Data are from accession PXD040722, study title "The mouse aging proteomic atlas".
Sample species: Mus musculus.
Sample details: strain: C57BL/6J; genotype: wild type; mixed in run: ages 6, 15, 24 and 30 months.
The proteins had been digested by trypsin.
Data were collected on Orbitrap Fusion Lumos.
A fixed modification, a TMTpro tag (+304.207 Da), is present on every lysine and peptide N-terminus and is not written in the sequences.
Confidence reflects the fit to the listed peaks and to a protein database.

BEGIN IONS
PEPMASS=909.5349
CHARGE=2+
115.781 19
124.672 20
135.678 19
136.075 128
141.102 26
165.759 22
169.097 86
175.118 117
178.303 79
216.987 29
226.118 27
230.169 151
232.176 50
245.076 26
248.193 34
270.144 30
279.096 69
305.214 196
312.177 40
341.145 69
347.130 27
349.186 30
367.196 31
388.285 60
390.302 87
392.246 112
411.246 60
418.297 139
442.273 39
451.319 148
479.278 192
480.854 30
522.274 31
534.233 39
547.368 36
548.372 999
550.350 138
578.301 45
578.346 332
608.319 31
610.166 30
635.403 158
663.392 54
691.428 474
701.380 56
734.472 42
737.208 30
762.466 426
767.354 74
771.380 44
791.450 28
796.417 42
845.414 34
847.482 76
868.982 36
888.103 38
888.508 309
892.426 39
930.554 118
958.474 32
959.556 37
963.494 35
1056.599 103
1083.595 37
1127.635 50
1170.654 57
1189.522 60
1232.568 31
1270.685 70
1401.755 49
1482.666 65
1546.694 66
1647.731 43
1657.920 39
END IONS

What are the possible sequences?
1. SSVLAPAPQDPK	0.99

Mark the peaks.
y2 (548.37), b4 (691.43), b5 (762.47), b3 (578.35), y5 (888.51), tag ion (305.21), b2 (479.28), y1 (451.32), a3 (550.35), b7 (930.55), b1 (392.25), y7 (1056.60), int. AP (169.10), b10 (1270.69), int. PQD (341.15), y3 (663.39), y8 (1127.64), a5 (734.47), y4 (791.45), int. PQ (226.12), int. AP-CO (141.10)

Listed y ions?
y1, y2, y3, y4, y5, y7 and y8.

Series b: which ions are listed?
b1, b2, b3, b4, b5, b7 and b10.

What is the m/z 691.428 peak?
The signal at m/z 691.428 is annotated b4: the first 4 residues (SSVL), charge 1+.

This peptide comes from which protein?
ATP-binding cassette sub-family A member 7 (Abca7, Q91V24), residues 779 to 790.